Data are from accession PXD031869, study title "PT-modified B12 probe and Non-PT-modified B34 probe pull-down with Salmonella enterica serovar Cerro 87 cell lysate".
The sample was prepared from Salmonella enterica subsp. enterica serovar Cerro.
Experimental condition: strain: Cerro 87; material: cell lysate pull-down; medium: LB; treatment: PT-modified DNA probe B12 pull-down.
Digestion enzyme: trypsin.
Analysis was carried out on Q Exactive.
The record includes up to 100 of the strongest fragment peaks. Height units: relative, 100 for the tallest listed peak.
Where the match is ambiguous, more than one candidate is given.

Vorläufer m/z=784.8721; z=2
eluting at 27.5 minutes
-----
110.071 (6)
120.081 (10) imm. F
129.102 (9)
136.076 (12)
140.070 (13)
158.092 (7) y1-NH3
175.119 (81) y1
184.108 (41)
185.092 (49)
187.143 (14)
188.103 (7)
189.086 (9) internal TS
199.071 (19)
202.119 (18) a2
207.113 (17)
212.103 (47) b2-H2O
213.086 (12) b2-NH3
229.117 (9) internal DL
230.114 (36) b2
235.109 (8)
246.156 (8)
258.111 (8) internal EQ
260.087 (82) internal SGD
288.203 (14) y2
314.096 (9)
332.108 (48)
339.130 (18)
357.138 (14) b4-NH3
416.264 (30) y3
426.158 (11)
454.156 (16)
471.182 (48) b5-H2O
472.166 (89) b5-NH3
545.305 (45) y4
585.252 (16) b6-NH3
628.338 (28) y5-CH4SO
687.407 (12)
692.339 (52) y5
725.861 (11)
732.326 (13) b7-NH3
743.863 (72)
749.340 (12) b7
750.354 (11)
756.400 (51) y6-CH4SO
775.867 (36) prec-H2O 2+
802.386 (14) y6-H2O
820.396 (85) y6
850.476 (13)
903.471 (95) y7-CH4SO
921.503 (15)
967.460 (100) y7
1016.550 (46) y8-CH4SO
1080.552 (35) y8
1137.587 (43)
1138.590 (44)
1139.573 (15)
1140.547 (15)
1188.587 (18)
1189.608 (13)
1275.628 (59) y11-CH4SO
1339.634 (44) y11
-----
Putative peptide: QTSGDLFQM[Oxidation]EQIR (99%)
Mods: oxidation on M9
Molecular formula: C65H105N19O24S
Calculated mass: 1567.7301 Da
Precursor error: -0.3 ppm
Intensity explained: 68%
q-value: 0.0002
Precursor neutral mass: 1567.730 Da